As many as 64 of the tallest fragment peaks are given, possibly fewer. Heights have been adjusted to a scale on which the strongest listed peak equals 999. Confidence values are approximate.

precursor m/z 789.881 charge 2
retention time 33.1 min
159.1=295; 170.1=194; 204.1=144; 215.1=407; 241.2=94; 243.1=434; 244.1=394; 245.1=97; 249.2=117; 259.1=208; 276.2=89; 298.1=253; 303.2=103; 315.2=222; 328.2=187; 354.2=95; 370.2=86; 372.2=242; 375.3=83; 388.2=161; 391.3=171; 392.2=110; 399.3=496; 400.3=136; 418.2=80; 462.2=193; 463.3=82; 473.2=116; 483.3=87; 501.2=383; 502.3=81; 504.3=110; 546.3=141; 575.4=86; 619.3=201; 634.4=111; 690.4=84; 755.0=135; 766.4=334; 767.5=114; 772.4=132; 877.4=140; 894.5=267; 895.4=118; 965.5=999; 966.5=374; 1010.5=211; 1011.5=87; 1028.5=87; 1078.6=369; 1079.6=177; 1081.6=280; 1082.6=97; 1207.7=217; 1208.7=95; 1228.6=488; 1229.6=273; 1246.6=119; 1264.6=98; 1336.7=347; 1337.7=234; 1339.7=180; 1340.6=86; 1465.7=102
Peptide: IEEEIAQFDEVEK (0.99)
Share of listed intensity explained: 50% | Bonds covered: 11 of 12
Peak assignments: y2 = 276.2; y3 = 375.3; y4 = 504.3; y5 = 619.3; y6 = 766.4; y7 = 894.5; y8 = 965.5; y9 = 1078.6; y10 = 1207.7; y11 = 1336.7; y12 = 1465.7; b2 = 243.1; b3 = 372.2; b4 = 501.2; y2-NH3 = 259.1; y7-NH3 = 877.4; b3-H2O = 354.2; b4-H2O = 483.3; a2 = 215.1; a4 = 473.2; b4 isotope = 502.3; y6 isotope = 767.5; y7 isotope = 895.4; y8 isotope = 966.5; y9 isotope = 1079.6; y10 isotope = 1208.7; y11 isotope = 1337.7

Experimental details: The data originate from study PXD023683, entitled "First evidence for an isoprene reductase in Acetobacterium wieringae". Recorded for this sample: organism: enrichment culture (Acetobacterium wieringae and Comamonas sp.); material: cells; medium: H2/bicarbonate minimal medium; treatment: isoprene; time: 10 days. The proteins were cleaved with trypsin. Spectra were acquired by HCD fragmentation; the instrument was Orbitrap Fusion Lumos. Low-resolution MS/MS; allow 0.5 m/z on fragment masses.